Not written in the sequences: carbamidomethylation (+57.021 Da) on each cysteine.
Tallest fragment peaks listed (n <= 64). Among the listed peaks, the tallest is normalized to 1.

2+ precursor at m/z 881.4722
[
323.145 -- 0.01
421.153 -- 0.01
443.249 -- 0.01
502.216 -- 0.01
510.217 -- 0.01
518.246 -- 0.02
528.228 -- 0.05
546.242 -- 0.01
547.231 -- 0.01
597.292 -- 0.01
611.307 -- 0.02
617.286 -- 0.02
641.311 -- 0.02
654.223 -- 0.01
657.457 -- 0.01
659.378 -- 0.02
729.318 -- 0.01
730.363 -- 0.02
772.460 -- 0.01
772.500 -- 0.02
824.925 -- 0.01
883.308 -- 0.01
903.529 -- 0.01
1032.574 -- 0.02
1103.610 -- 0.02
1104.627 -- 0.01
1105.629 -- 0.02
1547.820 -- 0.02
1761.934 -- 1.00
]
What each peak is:
  657.46 y6+
  772.50 y7+ +D
  903.53 y8+ +M
  1032.57 y9+ +E
  1103.61 y10+ +A
  659.38 y12++ +TI
  1547.82 y14+ +DD
  824.93 y15++ +T
  546.24 b5+
  730.36 b7+ +IA
  617.29 b11++
  528.23 b5-H2O+
  641.31 b6-H2O+
  518.25 a5+
  1761.93 precursor+
Candidate sequences:
* LTDDTIAEMDKIVAVK | 0.99
Modified residues: none
Chemical formula: C76H132N18O27S
Explained intensity: 88%
Bonds covered: 10 of 15
Species: Brucella abortus
Measured neutral mass: 1760.930 Da

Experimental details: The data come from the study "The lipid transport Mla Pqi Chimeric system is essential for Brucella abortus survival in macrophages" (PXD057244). The origin of the sample is Brucella abortus. The sample: material: cell lysate; extract: Strep-tag affinity pull-down of MpcA (MagStrep XT beads). Protein digestion was performed with trypsin. Measurements were performed with timsTOF Pro as the instrument.